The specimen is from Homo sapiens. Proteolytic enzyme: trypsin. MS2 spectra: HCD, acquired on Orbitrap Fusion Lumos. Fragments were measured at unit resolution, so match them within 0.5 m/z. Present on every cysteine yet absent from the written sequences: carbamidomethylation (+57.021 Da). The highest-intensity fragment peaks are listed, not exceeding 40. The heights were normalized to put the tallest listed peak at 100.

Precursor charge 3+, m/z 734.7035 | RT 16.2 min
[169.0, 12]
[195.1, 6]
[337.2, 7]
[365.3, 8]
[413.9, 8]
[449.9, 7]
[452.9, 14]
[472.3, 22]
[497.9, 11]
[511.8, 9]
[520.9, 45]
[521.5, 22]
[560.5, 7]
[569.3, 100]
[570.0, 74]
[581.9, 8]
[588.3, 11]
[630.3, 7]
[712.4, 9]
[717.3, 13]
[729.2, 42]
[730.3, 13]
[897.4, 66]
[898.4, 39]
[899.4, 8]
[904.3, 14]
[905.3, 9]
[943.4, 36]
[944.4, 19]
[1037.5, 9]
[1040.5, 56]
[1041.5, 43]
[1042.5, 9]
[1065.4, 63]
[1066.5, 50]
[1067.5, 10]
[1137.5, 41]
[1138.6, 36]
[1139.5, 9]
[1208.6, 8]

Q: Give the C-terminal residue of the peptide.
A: Lysine, symbol K.

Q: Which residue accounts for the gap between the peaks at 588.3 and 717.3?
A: Measured gap 129.0 versus residue mass 129.0: a match to glutamate (E).

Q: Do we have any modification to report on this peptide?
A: None.

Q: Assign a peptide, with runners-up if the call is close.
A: KEENEVPAPAPPPEEPSKEK (0.99)

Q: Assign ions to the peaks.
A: b6^2+ (365.3), b7^2+ (413.9), y8^2+ (472.3), b9^2+ (497.9), y9^2+ (520.9), y10-H2O^2+ (560.5), y10^2+ (569.3), b11^2+ (581.9), y5 (588.3), b5 (630.3), b6-NH3 (712.4), y6 (717.3), b6 (729.2), b6 13C (730.3), b8 (897.4), b8 13C (898.4), y8 (943.4), y8 13C (944.4), y19^2+ (1037.5), y9 (1040.5), y9 13C (1041.5), b10 (1065.4), b10 13C (1066.5), y10 (1137.5), y10 13C (1138.6), y11 (1208.6)